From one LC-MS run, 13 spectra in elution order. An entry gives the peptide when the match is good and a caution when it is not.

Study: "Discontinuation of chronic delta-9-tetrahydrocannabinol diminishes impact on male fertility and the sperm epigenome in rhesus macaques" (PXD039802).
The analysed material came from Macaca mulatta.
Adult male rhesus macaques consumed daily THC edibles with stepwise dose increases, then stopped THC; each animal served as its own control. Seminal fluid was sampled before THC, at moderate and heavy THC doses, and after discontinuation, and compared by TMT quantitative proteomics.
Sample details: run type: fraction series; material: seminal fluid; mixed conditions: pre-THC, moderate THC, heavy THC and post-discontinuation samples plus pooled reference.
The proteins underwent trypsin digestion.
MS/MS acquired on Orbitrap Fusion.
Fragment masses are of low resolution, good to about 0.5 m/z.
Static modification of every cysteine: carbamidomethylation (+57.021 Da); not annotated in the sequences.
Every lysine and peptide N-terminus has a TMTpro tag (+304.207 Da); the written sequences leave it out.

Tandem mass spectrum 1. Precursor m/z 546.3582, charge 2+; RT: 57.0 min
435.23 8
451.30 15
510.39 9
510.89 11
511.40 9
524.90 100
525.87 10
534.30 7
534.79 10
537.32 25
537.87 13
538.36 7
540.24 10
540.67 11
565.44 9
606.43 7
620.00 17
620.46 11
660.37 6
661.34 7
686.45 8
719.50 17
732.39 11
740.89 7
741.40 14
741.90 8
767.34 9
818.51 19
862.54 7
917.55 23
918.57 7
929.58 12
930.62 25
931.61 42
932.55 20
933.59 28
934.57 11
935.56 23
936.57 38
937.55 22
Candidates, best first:
1. TVTIVVR [85%]
Modified residues: only the fixed ones; Formula: C43[13C]7H91N11[15N]2O13; Precursor error: -1.5 ppm
Peak annotations: 537.32 = p-H2O 2+, 917.55 = b6, 818.51 = b5, 719.50 = b4, 686.45 = y6, 918.57 = b6 isotope, 606.43 = b3

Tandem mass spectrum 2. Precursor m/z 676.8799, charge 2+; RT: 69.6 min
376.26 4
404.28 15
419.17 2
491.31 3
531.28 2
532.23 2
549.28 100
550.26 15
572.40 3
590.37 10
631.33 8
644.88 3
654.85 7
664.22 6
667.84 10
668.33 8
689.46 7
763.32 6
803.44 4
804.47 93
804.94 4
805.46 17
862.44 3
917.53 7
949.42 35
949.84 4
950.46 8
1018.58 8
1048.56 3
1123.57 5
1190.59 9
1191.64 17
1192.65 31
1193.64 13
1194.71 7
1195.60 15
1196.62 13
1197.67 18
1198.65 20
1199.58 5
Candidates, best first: unidentified

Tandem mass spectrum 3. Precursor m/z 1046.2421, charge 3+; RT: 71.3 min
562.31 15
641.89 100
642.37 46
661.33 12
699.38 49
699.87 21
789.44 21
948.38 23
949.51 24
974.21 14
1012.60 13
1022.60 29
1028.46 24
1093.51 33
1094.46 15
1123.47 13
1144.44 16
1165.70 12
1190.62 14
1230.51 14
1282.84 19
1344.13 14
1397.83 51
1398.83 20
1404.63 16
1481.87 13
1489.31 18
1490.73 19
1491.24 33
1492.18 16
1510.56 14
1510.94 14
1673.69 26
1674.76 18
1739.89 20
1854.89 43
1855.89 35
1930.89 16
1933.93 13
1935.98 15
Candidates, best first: no reliable match

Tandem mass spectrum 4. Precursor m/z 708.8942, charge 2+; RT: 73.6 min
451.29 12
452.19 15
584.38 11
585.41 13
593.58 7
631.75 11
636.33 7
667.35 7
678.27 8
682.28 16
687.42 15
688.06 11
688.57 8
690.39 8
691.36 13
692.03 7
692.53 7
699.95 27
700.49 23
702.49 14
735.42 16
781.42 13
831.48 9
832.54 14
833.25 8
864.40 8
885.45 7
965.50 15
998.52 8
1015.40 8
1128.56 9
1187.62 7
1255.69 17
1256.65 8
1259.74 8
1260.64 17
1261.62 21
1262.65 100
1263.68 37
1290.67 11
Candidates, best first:
1. FTEVYAINR [95%]
Modified residues: only the fixed ones; Formula: C59[13C]7H102N14[15N]2O18; Precursor error: +0.3 ppm
Peak annotations: 699.95 = p-H2O 2+, 735.42 = y6, 682.28 = b3, 965.50 = y8, 452.19 = b1, 781.42 = b4, 1128.56 = b7, 864.40 = y7, 1015.40 = b6, 636.33 = y5

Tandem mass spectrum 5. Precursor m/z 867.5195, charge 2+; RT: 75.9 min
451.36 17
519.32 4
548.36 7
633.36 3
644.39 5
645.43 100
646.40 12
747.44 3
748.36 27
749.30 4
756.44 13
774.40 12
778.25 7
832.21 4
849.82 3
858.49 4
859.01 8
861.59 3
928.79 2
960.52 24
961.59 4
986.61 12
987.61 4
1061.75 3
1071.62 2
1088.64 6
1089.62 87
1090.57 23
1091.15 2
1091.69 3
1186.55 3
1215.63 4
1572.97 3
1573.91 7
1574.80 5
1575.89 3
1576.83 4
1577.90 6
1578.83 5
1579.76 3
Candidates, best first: no reliable match

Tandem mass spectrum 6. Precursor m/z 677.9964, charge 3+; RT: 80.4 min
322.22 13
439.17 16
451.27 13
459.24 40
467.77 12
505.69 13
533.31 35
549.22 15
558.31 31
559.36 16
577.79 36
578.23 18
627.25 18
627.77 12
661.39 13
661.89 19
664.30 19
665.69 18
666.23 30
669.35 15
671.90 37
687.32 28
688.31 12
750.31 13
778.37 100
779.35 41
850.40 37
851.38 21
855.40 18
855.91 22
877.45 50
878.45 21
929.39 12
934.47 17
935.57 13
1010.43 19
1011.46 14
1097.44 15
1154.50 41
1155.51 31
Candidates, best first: unassigned

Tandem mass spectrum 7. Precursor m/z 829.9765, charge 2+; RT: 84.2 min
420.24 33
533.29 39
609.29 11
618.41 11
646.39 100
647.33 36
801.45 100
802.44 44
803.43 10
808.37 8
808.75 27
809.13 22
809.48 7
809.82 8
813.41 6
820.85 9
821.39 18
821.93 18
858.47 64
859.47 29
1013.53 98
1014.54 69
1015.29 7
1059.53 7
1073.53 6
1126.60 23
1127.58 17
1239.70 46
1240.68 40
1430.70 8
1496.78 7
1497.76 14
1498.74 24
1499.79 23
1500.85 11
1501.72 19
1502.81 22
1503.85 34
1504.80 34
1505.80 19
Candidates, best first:
1. DLLPDTNIIANR [90%]
Modified residues: only the fixed ones; Formula: C66[13C]7H124N18[15N]2O23; Precursor error: +3.7 ppm; Protein match: ADAM metallopeptidase domain 7 (ADAM7, A0A5K1VF20)
Peak annotations: 646.39 = b3, 801.45 = y7, 1013.53 = y9, 1014.54 = y9 isotope, 858.47 = b5, 1239.70 = y11, 802.44 = y7 isotope, 1240.68 = y11 isotope, 533.29 = b2, 647.33 = b3 isotope, 420.24 = b1, 859.47 = b5 isotope, 1126.60 = y10, 821.93 = p-NH3 2+, 1127.58 = y10 isotope, 618.41 = a3, 820.85 = p-H2O 2+, 1073.53 = b7

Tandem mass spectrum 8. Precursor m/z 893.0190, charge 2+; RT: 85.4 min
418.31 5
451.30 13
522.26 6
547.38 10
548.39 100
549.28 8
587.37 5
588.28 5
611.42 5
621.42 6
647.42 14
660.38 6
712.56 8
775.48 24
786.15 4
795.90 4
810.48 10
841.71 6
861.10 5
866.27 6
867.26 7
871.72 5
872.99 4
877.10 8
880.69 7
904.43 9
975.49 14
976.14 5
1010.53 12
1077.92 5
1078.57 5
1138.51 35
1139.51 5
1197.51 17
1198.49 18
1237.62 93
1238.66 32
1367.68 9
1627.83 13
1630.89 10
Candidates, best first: no reliable match

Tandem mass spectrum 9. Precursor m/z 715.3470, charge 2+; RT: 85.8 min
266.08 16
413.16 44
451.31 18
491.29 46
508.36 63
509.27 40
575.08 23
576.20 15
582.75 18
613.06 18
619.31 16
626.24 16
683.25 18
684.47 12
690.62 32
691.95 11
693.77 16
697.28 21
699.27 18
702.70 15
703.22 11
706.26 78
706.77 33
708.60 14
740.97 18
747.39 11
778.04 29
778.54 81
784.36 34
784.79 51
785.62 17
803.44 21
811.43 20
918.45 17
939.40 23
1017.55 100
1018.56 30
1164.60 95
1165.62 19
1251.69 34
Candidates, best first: no confident match

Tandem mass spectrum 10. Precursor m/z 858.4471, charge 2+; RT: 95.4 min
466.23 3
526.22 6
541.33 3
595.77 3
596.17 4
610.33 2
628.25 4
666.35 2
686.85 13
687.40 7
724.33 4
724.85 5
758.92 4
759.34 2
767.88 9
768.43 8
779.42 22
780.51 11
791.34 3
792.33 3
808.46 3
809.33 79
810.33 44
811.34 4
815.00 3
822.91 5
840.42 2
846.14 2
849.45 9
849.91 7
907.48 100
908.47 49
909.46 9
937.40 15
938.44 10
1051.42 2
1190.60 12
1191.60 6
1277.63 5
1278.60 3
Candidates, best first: unassigned

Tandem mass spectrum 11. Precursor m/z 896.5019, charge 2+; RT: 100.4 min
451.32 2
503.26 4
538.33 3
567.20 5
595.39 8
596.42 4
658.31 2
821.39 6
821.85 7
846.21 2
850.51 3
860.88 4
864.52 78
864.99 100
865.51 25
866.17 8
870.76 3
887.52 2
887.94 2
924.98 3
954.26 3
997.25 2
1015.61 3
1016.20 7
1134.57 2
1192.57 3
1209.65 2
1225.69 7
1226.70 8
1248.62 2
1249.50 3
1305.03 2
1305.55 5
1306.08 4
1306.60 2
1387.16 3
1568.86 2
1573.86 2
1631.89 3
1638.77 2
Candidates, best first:
1. M[Oxidation]DQGLGLVLQELR [90%]
Modified residues: oxidation on M1; Formula: C71[13C]7H135N19[15N]2O24S; Precursor error: +0.4 ppm
Peak annotations: 1225.69 = y11, 567.20 = b2, 658.31 = y5, 1134.57 = b8, 887.52 = p-H2O 2+

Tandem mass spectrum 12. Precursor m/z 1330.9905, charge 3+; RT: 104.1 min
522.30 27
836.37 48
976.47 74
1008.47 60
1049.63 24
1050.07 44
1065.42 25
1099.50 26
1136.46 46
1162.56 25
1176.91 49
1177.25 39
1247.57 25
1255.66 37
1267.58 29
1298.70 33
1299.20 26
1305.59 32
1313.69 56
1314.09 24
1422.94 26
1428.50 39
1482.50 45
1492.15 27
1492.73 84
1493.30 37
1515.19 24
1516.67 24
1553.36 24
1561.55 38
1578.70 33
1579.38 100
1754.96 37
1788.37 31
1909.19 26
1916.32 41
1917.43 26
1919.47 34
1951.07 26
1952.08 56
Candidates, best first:
1. LESSDGDGAWCPAGSVFPKEEEYLQVDLQR [90%]
Modified residues: only the fixed ones; Formula: C163[13C]14H270N40[15N]4O58S; Precursor error: -2.6 ppm
Peak annotations: 1492.73 = y23 2+, 976.47 = y22 3+ or y13 2+, 1008.47 = b7, 836.37 = b5, 1136.46 = b9, 1482.50 = b11, 1428.50 = y21 2+, 1561.55 = b12-H2O, 1255.66 = y19 2+, 1578.70 = y25 2+, 1788.37 = b27 2+, 1951.07 = y13, 1099.50 = y15 2+, 1909.19 = b29 2+, 1162.56 = y17-NH3 2+ or y17-H2O 2+, 1065.42 = b8, 1049.63 = y14 2+

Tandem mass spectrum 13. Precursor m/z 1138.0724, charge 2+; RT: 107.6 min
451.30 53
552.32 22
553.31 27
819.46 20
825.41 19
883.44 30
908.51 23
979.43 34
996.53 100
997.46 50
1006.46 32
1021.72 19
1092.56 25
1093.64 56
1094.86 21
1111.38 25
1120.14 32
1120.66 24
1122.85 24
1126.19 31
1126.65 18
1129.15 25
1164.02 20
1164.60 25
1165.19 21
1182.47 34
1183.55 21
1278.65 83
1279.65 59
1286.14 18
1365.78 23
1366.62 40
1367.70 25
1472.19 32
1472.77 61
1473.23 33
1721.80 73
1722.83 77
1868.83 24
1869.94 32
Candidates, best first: no reliable match